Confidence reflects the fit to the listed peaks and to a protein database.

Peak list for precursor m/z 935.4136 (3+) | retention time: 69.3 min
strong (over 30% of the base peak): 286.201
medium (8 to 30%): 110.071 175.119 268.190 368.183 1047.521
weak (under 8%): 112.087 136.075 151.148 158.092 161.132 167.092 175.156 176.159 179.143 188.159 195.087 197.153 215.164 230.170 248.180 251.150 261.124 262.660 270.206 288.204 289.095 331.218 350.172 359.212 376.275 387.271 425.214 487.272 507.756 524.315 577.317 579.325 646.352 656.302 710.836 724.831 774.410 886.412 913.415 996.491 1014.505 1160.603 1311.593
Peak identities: imm. H = 110.071, imm. R-NH3 = 112.087, y1-NH3 = 158.092, y1 = 175.119, whole tag = 230.170, y2 = 288.204, y3 = 387.271, y6 = 646.352, y7 = 774.410, y9 = 1047.521, y10 = 1160.603
Rank 1: (tmt)-S(ph)RS(ph)IEDDEEGHLIC(cam)QSGDVLR, probability 90%
Error: +3.6 ppm | Backbone bonds with an ion: 7 of 20 | Organism: Homo sapiens | Neutral mass: 2803.219 Da | Residues the ladder does not order: S1-H11, I13-C14, S16-D18

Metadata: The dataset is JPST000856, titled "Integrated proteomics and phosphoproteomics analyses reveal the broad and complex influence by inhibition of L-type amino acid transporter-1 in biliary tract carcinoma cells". The sample comes from Homo sapiens. Recorded for this sample: strain: KKU-100; material: biliary tract cancer cells; extract: IMAC phosphopeptide enrichment. Digestion was done with trypsin. Instrument: Q Exactive.